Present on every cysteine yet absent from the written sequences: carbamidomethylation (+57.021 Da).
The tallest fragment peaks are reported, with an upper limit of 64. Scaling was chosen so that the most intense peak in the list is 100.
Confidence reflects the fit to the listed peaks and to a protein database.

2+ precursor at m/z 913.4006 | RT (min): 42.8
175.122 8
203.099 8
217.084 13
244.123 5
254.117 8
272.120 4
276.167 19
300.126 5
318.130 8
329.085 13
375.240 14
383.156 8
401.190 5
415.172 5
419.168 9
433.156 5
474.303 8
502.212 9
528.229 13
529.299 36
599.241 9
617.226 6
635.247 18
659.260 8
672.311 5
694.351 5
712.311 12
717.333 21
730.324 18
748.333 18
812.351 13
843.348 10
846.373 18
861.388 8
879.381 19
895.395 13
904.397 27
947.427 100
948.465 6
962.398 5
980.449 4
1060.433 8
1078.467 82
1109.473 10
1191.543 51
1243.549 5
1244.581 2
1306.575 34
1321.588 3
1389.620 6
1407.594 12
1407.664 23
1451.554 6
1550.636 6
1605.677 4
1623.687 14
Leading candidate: TTSETDLMTEY(+79.97)VVTR (very high, 99%)
Theoretical neutral mass: 1824.7853 Da; Error: +0.8 ppm; Cleavages seen: 11 of 14; Observed mass: 1824.787 Da; Stretches of unproven order: S3-T5
Peaks accounted for: y1 = 175.122, b2 = 203.099, int SE = 217.084, b3-H2O = 272.120, y2 = 276.167, int TSE = 318.130, y3 = 375.240, int SETD = 433.156, y4 = 474.303, b5-H2O = 502.212, b6 = 635.247, y5 = 717.333, b7-H2O = 730.324, b7 = 748.333, y13++ = 812.351, y6 = 846.373, b8 = 879.381, prec-H2O++ = 904.397, y7 = 947.427, b9-H2O = 962.398, y8-H2O = 1060.433, y8 = 1078.467, b10 = 1109.473, y9 = 1191.543, y10 = 1306.575, y11-H2O = 1389.620, b12 = 1451.554, b13 = 1550.636, y13-H2O = 1605.677, y13 = 1623.687

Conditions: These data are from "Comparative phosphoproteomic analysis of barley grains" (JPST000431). Conditions of this sample: organism: Hordeum vulgare; material: seed embryo; extract: phosphopeptide enrichment (HAMMOC). Proteins were subjected to digestion with trypsin. MS used: TripleTOF 5600.